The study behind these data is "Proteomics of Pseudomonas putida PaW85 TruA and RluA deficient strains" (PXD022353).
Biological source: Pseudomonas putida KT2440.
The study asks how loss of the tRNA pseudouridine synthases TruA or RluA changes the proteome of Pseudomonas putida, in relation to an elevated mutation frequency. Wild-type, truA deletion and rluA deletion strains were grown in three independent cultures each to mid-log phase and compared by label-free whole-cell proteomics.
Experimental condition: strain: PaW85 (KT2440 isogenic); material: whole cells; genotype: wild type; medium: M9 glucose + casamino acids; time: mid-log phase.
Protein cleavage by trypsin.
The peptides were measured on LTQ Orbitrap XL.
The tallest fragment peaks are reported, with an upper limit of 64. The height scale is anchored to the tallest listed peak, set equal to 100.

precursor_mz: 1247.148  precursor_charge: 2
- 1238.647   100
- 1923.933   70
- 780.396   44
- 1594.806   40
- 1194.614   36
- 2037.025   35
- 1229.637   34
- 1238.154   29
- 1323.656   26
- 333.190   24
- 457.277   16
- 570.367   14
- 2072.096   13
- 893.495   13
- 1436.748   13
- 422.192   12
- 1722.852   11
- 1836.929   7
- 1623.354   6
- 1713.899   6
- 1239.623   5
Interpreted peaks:
- 333.19: y3+ +GTR
- 780.40: y7+
- 893.50: y8+ +I
- 1194.61: y11+ +ATE
- 1323.66: y12+ +E
- 1436.75: y13+ +L
- 1594.81: y15+ +SA
- 1722.85: y16+ +Q
- 1836.93: y17+ +N
- 1923.93: y18+ +S
- 2037.03: y19+ +I
- 457.28: b4+
- 570.37: b5+ +I
- 1713.90: b16+
- 1238.15: precursor-H2O++
- 1238.65: precursor-NH3++
Leading candidate: KQSIISNQSALEATEIGYQVGTR
Match confidence: 0.99
Mods: none
Calculated mass: 2492.2871 Da
Explained intensity: 87%
Cleavages seen: 11 of 22
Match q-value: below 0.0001
Source protein: Outer membrane efflux protein (PP_4923, Q88DA4)
Location: 376-398
Species: Pseudomonas putida
Measured neutral mass: 2492.281 Da
Stretches of unproven order: K1-I4, S9-A10, A13-E15, G17-V20, G21-R23